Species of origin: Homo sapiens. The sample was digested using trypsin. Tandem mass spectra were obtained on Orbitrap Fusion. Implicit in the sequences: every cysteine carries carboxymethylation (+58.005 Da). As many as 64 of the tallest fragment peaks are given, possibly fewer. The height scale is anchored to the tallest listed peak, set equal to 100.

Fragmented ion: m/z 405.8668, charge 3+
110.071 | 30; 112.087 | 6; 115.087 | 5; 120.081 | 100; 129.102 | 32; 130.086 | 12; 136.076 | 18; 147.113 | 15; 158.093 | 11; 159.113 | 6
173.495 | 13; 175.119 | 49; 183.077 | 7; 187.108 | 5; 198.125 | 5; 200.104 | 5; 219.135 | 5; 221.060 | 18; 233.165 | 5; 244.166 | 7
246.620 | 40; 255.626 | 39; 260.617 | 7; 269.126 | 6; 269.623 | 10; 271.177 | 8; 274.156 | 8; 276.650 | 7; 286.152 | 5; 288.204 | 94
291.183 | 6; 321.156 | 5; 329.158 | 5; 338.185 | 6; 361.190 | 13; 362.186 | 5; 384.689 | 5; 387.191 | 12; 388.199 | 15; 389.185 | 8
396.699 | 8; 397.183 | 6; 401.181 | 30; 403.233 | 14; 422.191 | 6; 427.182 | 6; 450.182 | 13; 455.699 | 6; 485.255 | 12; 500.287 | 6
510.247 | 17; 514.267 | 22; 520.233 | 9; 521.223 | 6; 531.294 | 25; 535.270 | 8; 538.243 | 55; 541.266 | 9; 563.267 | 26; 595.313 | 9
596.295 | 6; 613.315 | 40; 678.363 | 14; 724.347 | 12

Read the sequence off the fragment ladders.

A precursor at m/z 405.8668 with charge 3+ means a neutral mass of 1214.579 Da.

For the y series, read from the C-terminus and start from water plus a proton (19.018):
y1 175.119: +156.101 = R
y2 288.204: +113.085 = L/I
y3 403.233: +115.029 = D
y4 531.294: +128.061 = Q
y5 678.363: +147.069 = F
Difference between MH+ and the last y ion: 537.22 = a gap, left open

b series (read from the N-terminus; start 1.007, a proton):
b2 286.152: +285.145 = a gap consistent with E + R, or V + W
b3 401.181: +115.029 = D
b4 538.243: +137.062 = H

Sequence with mass gaps: [gap 285.145]DHFQDLR. I and L are not distinguished.

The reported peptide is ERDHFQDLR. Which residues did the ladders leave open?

Gap 285.145 -> ER (285.144)
Total: 1214.579 Da calculated, 1214.579 Da from the precursor.

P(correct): 0.99
Identified fragments:
120.081,imm(F)
288.204,y(2)
538.243,b(4)
175.119,y(1)
401.181,b(3)
110.071,imm(H)
531.294,y(4)
514.267,y(4)-17
510.247,a(4)
403.233,y(3)
678.363,y(5)
158.093,y(1)-17
269.623,b(4)^2
520.233,b(4)-18
271.177,y(2)-17
535.270,y(8)-17^2
260.617,b(4)-18^2
455.699,b(7)-18^2
521.223,b(4)-17
112.087,imm(R-17)
269.126,b(2)-17
286.152,b(2)